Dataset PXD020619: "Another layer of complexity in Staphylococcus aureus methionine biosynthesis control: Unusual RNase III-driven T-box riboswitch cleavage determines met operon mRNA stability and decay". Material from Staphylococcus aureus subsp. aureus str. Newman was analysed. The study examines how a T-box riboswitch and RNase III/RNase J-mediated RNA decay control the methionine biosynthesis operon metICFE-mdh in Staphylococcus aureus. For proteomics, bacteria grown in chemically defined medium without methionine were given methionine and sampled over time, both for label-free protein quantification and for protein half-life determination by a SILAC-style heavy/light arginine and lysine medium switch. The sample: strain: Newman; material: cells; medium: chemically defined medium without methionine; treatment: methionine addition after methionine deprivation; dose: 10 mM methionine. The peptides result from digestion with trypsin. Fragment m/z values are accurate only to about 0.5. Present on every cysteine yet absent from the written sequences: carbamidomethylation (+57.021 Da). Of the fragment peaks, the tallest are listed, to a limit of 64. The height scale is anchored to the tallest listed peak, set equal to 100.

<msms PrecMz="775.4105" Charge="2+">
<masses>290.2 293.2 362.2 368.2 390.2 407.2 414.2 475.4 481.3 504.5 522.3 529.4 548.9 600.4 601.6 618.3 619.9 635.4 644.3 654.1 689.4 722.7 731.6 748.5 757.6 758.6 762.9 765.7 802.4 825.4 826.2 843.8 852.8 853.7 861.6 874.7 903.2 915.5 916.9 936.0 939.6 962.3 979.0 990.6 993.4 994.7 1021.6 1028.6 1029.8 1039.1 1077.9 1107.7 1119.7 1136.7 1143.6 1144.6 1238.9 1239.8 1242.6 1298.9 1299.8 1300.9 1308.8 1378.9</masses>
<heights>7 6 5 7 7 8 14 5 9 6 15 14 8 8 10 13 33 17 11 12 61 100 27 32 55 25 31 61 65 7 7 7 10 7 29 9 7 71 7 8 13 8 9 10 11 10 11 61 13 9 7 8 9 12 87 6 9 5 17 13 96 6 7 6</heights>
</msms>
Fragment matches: 1299.8: y(12)+, 1143.6: y(10)+, 915.5: y(8)+, 802.4: y(7)+, 1028.6: y(9)+, 689.4: y(6)+, 748.5: b(7)+, 861.6: b(8)+, 731.6: b(7)-NH3+, 635.4: b(6)+, 1242.6: y(11)+, 522.3: b(5)+, 414.2: y(4)+, 529.4: y(5)+, 1029.8: y(9)+ isotope, 618.3: b(6)-NH3+, 1136.7: b(10)+, 1021.6: b(9)+, 1119.7: b(10)-NH3+, 407.2: b(4)+, 1308.8: b(12)+, 290.2: b(3)-H2O+, 390.2: b(4)-NH3+, 1144.6: y(10)+ isotope, 1300.9: y(12)+ isotope
Assignment: NK[Label:13C(6)15N(2)]GVDILICDTAGR[Label:13C(6)15N(4)]
Match confidence: 99%
Mods: a heavy SILAC label on K2 and a heavy SILAC label on R14
Molecular formula: C51[13C]12H110N14[15N]6O22S
Calculated monoisotopic mass: 1548.8049 Da
Error: +1.0 ppm
Share of listed intensity explained: 55%
Precursor neutral mass: 1548.806 Da
Residues whose order the peaks leave open: N1-K2, T11-A12, G13-R14